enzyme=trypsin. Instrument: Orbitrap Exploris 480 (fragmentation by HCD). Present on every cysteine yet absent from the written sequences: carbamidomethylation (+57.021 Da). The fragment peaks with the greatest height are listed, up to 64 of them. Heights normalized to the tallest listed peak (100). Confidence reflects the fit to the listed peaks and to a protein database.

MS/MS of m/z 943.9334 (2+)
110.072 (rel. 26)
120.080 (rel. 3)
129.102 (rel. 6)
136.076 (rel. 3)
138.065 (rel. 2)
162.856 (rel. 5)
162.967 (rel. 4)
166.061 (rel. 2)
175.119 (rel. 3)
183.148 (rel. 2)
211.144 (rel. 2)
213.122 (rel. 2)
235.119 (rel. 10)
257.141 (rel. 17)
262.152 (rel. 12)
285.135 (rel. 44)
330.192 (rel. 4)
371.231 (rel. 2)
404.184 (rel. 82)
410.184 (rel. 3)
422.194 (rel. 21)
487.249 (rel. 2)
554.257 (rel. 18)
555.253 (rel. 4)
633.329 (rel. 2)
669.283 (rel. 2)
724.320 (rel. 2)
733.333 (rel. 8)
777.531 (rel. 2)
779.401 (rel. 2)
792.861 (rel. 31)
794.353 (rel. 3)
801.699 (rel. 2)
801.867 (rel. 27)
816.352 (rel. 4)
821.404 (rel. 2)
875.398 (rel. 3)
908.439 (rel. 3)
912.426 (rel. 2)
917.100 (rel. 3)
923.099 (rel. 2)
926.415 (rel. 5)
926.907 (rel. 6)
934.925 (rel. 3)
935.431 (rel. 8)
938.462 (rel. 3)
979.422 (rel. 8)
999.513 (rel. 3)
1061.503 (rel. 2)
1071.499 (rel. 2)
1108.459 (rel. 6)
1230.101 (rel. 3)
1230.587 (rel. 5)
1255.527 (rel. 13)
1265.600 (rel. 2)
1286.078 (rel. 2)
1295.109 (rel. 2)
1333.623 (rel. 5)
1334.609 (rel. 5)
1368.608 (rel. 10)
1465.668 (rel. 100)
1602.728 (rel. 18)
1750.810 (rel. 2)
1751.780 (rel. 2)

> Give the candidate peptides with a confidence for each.
* HFHPLFEYFDYESR, very high, 99%

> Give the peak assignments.
m/z 110.072: immonium H
m/z 120.080: immonium F
m/z 136.076: immonium Y
m/z 175.119: y1
m/z 183.148: PL-28 internal
m/z 211.144: PL internal
m/z 235.119: HP internal
m/z 257.141: a2
m/z 262.152: y2
m/z 285.135: b2
m/z 404.184: b3-18
m/z 422.194: b3
m/z 554.257: y4
m/z 669.283: y5
m/z 724.320: y11-18^2+
m/z 733.333: y11^2+
m/z 779.401: b6
m/z 792.861: y12-18^2+
m/z 801.867: y12^2+
m/z 816.352: y6
m/z 875.398: y13^2+
m/z 908.439: b7
m/z 934.925: parent-18^2+
m/z 979.422: y7
m/z 1071.499: b8
m/z 1108.459: y8
m/z 1255.527: y9
m/z 1368.608: y10
m/z 1465.668: y11
m/z 1602.728: y12

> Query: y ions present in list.
y1, y2, y4, y5, y6, y7, y8, y9, y10, y11, y12 and y13.

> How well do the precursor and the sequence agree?
Since the calculated m/z is 943.9285, the error works out to +5.2 ppm.